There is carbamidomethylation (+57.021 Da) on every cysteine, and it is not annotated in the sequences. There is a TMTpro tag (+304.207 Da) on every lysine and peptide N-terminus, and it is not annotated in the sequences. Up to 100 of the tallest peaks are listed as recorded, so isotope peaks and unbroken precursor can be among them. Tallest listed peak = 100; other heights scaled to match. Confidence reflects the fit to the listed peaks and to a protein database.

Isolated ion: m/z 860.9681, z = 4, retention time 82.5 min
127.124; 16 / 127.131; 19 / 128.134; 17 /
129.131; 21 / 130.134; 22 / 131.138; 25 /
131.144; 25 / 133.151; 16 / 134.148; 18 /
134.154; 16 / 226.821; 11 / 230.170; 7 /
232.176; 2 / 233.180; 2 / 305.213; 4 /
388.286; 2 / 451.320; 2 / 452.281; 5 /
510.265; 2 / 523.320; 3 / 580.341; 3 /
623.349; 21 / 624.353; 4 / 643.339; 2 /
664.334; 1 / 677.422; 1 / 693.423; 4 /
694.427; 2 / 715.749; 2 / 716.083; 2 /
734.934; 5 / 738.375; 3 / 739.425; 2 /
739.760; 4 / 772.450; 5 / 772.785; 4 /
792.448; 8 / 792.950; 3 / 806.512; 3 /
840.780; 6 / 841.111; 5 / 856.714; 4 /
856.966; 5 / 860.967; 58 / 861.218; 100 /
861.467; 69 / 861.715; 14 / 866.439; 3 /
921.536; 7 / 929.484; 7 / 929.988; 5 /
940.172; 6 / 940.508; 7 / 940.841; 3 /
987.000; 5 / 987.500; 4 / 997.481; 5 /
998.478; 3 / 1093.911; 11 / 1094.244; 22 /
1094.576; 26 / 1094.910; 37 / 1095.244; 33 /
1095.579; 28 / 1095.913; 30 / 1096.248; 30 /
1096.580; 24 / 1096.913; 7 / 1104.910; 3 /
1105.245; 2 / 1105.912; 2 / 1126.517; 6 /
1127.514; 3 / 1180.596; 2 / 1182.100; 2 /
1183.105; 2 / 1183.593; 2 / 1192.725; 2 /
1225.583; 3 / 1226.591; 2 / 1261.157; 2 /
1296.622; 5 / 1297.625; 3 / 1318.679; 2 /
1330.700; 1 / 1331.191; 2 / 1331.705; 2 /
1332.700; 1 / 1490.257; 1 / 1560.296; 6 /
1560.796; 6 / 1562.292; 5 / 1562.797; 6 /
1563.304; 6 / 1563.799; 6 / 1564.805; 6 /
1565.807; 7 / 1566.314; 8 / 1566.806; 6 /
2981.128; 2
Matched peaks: 127.124 = tag reporter | 127.131 = tag reporter | 128.134 = tag reporter | 129.131 = tag reporter | 130.134 = tag reporter | 131.138 = tag reporter | 131.144 = tag reporter | 133.151 = tag reporter | 134.148 = tag reporter | 134.154 = tag reporter | 305.213 = whole tag | 452.281 = b1 | 510.265 = y4 | 523.320 = b2 | 580.341 = b3 | 623.349 = y5 | 624.353 = y5 isotope | 677.422 = b7^2 | 693.423 = b4 | 694.427 = b4 isotope | 715.749 = b11^3 | 716.083 = b11^3 isotope | 734.934 = b8^2 | 738.375 = y6 | 739.425 = b12^3 | 739.760 = b12^3 isotope | 772.450 = b13^3 | 772.785 = b13^3 isotope | 792.448 = b9^2 | 792.950 = b9^2 isotope | 806.512 = b5 | 840.780 = y16^3 | 841.111 = y16^3 isotope | 856.714 = parent-NH3^4 | 856.966 = b10^2 | 860.967 = parent^4 | 861.218 = parent^4 isotope | 861.467 = parent^4 2nd isotope | 861.715 = parent^4 3rd isotope | 866.439 = y7 | 921.536 = b6 | 929.484 = y13^2 | 929.988 = y13^2 isotope | 940.172 = b17^3 | 940.508 = b17^3 isotope | 940.841 = b17^3 2nd isotope | 987.000 = y14^2 | 987.500 = y14^2 isotope | 997.481 = y8 | 998.478 = y8 isotope | 1126.517 = y9 | 1127.514 = y9 isotope | 1225.583 = y10 | 1226.591 = y10 isotope | 1296.622 = y11 | 1297.625 = y11 isotope
Peptide call: FAGLIDKDDEKAVEMQDLSTFR
Probability correct: 99%
Chemical formula: C134[13C]21H249N31[15N]6O47S
Calculated monoisotopic mass: 3439.8479 Da
Share of listed intensity explained: 63%
Source protein: Nitrogen assimilation regulatory protein NtrX (ntrX, Q6MIW1)
Location: 387-408
Protein's organism: Bdellovibrio bacteriovorus

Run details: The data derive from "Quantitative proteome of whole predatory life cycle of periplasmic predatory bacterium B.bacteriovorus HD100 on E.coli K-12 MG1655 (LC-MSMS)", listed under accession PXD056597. The sample material stems from Bdellovibrio bacteriovorus HD100. Enzyme used for proteolysis: trypsin. The measurements were made on Orbitrap Fusion Lumos.